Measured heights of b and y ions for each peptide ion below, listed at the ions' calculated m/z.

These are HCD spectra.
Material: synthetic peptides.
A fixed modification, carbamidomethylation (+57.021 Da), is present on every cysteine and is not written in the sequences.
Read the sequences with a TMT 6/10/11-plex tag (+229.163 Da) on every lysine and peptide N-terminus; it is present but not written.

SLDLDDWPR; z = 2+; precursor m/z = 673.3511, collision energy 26
458.251; 100 (y3)
888.451; 90 (b6)
773.424; 43 (b5)
573.278; 42 (y4)
545.313; 32 (b3)
801.389; 21 (y6)
1074.531; 12 (b7)
272.172; 8 (y2)
175.119; 7 (y1)
317.202; 4 (b1)
430.286; 3 (b2)
1029.500; 3 (y8)
658.397; 2 (b4)
916.416; 2 (y7)
1171.583; 2 (b8)
688.305; 1 (y5)

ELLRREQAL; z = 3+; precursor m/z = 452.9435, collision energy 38
513.817; 100 (b6(2+))
359.213; 60 (b1)
472.297; 60 (b2)
132.102; 56 (y1)
499.809; 28 (y8(2+))
203.139; 20 (y2)
443.267; 19 (y7(2+))
371.245; 15 (b4(2+))
585.381; 12 (b3)
449.295; 11 (b5(2+))
616.341; 9 (y5)
577.846; 6 (b7(2+))
386.725; 4 (y6(2+))
741.482; 1 (b4)

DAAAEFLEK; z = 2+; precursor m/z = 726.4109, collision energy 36
687.351; 100 (b5)
376.276; 89 (y1)
345.197; 85 (b1)
834.419; 73 (b6)
487.271; 70 (b3)
416.234; 61 (b2)
765.471; 61 (y4)
558.308; 57 (b4)
505.318; 50 (y2)
947.504; 50 (b7)
1076.546; 47 (b8)
965.551; 41 (y6)
1107.625; 38 (y8)
618.402; 37 (y3)
1036.588; 37 (y7)
894.513; 32 (y5)

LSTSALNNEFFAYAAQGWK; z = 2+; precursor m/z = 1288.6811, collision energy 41
618.366; 100 (b4)
689.403; 96 (b5)
343.254; 79 (b1)
376.276; 77 (y1)
619.377; 65 (y3)
430.286; 59 (b2)
531.334; 50 (b3)
802.487; 47 (b6)
916.530; 37 (b7)
562.355; 28 (y2)
1159.616; 26 (b9)
1030.573; 24 (b8)
818.472; 21 (y5)
747.435; 18 (y4)
889.509; 16 (y6)
1306.684; 11 (b10)
1052.573; 9 (y7)
1123.610; 7 (y8)
1453.752; 5 (b11)
1270.678; 4 (y9)
1524.790; 2 (b12)

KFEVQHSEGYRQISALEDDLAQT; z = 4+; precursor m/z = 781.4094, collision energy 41
545.837; 100 (b5(2+))
716.725; 80 (b14(3+))
897.797; 77 (b19(3+))
432.273; 71 (b3(2+))
740.404; 71 (b15(3+))
859.455; 42 (b18(3+))
614.366; 37 (b6(2+))
481.807; 36 (b4(2+))
778.099; 31 (b16(3+))
1110.102; 29 (b15(2+))
1090.666; 27 (b5)
120.066; 24 (y1)
607.333; 24 (b11(3+))
863.539; 24 (b3)
687.714; 22 (b13(3+))
650.020; 21 (b12(3+))
248.124; 19 (y2)
657.882; 18 (b7(2+))
962.608; 18 (b4)
587.428; 17 (b1)
821.113; 17 (b17(3+))
722.403; 15 (b8(2+))
294.218; 11 (b1(2+))
1074.584; 10 (b14(2+))
1346.193; 10 (b19(2+))
367.752; 9 (b2(2+))
910.496; 9 (b11(2+))
750.914; 8 (b9(2+))
974.526; 6 (b12(2+))
1166.644; 6 (b16(2+))
481.938; 5 (b8(3+))
500.945; 5 (b9(3+))
832.446; 5 (b10(2+))
1031.068; 5 (b13(2+))
1288.679; 5 (b18(2+))
438.924; 4 (b7(3+))

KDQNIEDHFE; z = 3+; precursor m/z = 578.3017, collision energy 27
651.359; 100 (b7(2+))
719.888; 41 (b8(2+))
295.129; 31 (y2)
351.731; 23 (b2(2+))
593.845; 19 (b6(2+))
432.188; 7 (y3)
472.782; 7 (b4(2+))
148.060; 4 (y1)
547.215; 4 (y4)
415.760; 2 (b3(2+))
294.218; 1 (b1(2+))
1031.443; 1 (y8)
1301.710; 1 (b7)

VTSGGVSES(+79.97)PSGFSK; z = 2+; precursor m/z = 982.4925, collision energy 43
329.239; 100 (b1)
631.361; 68 (b5)
376.276; 64 (y1)
851.482; 54 (y6)
463.308; 48 (y2)
430.286; 42 (b2)
730.430; 35 (b6)
667.398; 31 (y4)
574.340; 30 (b4)
517.318; 22 (b3)
817.462; 15 (b7)
610.376; 13 (y3)
946.504; 13 (b8)
754.430; 12 (y5)

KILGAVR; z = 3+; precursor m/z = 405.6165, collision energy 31
471.331; 100 (b5(2+))
175.119; 62 (y1)
520.865; 42 (b6(2+))
435.812; 34 (b4(2+))
294.218; 20 (b1(2+))
515.330; 19 (y5)
402.246; 18 (y4)
628.414; 18 (y6)
350.760; 17 (b2(2+))
407.302; 13 (b3(2+))
941.655; 3 (b5)
274.187; 2 (y2)
587.428; 2 (b1)
345.224; 1 (y3)
870.618; 1 (b4)

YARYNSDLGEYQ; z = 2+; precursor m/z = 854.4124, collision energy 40
550.272; 100 (b7(2+))
147.076; 82 (y1)
310.140; 34 (y2)
1099.537; 28 (b7)
393.234; 22 (b1)
635.325; 21 (b9(2+))
699.846; 18 (b10(2+))
464.271; 16 (b2)
606.814; 8 (b8(2+))
1269.642; 6 (b9)
620.372; 5 (b3)
1398.685; 5 (b10)
492.759; 4 (b6(2+))
1212.621; 3 (b8)
781.378; 2 (b11(2+))
783.435; 2 (b4)
897.478; 2 (b5)
925.390; 2 (y8)
1244.554; 2 (y10)
609.288; 1 (y5)
984.510; 1 (b6)

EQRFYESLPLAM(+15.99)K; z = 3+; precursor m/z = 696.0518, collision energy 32
641.835; 100 (b8(2+))
585.293; 56 (b7(2+))
804.485; 56 (y5)
690.361; 50 (b9(2+))
746.904; 50 (b10(2+))
1282.663; 50 (b8)
402.746; 39 (y5(2+))
782.422; 39 (b11(2+))
541.777; 28 (b6(2+))
594.348; 28 (y3)
376.276; 17 (y1)
523.311; 17 (y2)
1169.579; 17 (b7)
707.432; 11 (y4)
864.471; 11 (y12(2+))
1082.547; 6 (b6)

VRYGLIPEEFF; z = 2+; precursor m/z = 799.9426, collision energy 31
643.869; 100 (b9(2+))
931.593; 52 (b6)
717.403; 40 (b10(2+))
579.348; 30 (b8(2+))
668.293; 27 (y5)
1286.731; 19 (b9)
466.300; 17 (b6(2+))
313.155; 14 (y2)
818.509; 12 (b5)
1157.688; 10 (b8)
166.086; 9 (y1)
514.826; 7 (b7(2+))
409.758; 4 (b5(2+))
442.197; 2 (y3)
485.340; 2 (b2)
781.377; 2 (y6)
1270.647; 2 (y10)
329.239; 1 (b1)
705.424; 1 (b4)
1433.799; 1 (b10)